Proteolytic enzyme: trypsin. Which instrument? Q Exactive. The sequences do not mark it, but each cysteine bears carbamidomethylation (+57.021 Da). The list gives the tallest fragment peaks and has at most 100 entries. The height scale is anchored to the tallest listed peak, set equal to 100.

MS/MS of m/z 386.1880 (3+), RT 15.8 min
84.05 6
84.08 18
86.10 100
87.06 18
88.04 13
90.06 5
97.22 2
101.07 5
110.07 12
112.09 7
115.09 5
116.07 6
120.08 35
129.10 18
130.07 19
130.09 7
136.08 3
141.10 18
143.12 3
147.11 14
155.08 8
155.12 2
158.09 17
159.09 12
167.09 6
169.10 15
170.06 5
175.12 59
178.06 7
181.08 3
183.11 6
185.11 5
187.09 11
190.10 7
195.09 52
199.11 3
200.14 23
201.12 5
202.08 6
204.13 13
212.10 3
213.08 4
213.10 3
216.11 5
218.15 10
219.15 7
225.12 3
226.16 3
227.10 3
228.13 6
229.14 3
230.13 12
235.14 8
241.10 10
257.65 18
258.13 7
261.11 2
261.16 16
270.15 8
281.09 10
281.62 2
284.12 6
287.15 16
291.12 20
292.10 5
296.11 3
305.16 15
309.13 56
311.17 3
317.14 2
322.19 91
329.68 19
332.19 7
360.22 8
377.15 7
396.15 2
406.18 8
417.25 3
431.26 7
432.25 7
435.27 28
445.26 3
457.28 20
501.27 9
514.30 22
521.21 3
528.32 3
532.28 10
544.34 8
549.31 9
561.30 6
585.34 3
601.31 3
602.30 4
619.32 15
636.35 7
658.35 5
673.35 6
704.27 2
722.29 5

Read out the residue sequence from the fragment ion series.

The precursor m/z of 386.1880 at charge 3+ translates to a neutral mass of 1155.542 Da.

Stepping through the y ions from the C-terminus, beginning from water plus a proton (19.018):
y1 175.12: +156.10 = R
y2 322.19: +147.07 = F
y3 435.27: +113.08 = L/I
y4 549.31: +114.04 = N
y5 636.35: +87.04 = S
Taking the last y ion from MH+ leaves 520.20 = an unresolved gap

b ladder, starting at 1.007 for a proton, read from the N-terminus:
b2 195.09: +194.08 = perhaps G + H (order unknown)
b3 309.13: +114.04 = N
b4 406.18: +97.05 = P
b5 521.21: +115.03 = D
b7 722.29: +201.08 = perhaps N + S (order unknown)
Going from the last b ion to the whole peptide (MH+ minus water): 416.25 = an unresolved gap

Result: [gap 194.08]NPDSNLFR, incomplete where a mass is shown. Leu and Ile weigh the same, so both are written L.

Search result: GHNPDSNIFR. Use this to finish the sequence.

194.08 = GH (calculated 194.080)
Peptide mass: 1155.542 Da (calculated).

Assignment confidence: 0.99
Assignments: 175.12 -> y1 | 322.19 -> y2 | 435.27 -> y3 | 549.31 -> y4 | 636.35 -> y5 | 195.09 -> b2 | 309.13 -> b3 | 406.18 -> b4 | 521.21 -> b5 | 261.11 -> b5++ | 722.29 -> b7 | 158.09 -> y1-NH3 | 305.16 -> y2-NH3 | 532.28 -> y4-NH3 | 619.32 -> y5-NH3 | 291.12 -> b3-H2O | 292.10 -> b3-NH3 | 704.27 -> b7-H2O | 167.09 -> a2 | 200.14 -> int NI-CO | 202.08 -> int SN | 212.10 -> int NP | 213.08 -> int PD | 228.13 -> int NI | 86.10 -> L/I immonium | 87.06 -> N immonium | 88.04 -> D immonium | 110.07 -> H immonium | 112.09 -> R-NH3 immonium | 120.08 -> F immonium